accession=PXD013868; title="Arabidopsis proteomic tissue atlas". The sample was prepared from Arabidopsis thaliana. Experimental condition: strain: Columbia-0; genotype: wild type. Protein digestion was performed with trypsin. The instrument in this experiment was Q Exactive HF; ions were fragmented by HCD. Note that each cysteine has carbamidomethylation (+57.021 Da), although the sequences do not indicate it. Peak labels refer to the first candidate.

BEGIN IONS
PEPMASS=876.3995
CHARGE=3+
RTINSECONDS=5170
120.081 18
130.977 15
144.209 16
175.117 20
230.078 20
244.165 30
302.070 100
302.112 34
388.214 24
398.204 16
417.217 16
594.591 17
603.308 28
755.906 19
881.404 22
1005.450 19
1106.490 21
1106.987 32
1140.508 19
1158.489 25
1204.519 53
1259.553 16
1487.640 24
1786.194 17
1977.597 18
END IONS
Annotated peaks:
y6	603.308
y8 +YD	881.404
y11 +GGY	1158.489
y12 +T	1259.553
y14 +DL	1487.640
y20++	1005.450
y22++ +SD	1106.490
b13	1140.508
b5-H2O	398.204
y22++ M+1	1106.987
Best match: ASSGLSDGSAAHVDLTGGYYDAGDNVK (confidence 90%)
Modified residues: none; Elemental formula: C110H167N31O44; Mass error: -0.6 ppm; Intensity explained: 35%; Bond coverage: 7 of 26; Precursor neutral mass: 2626.177 Da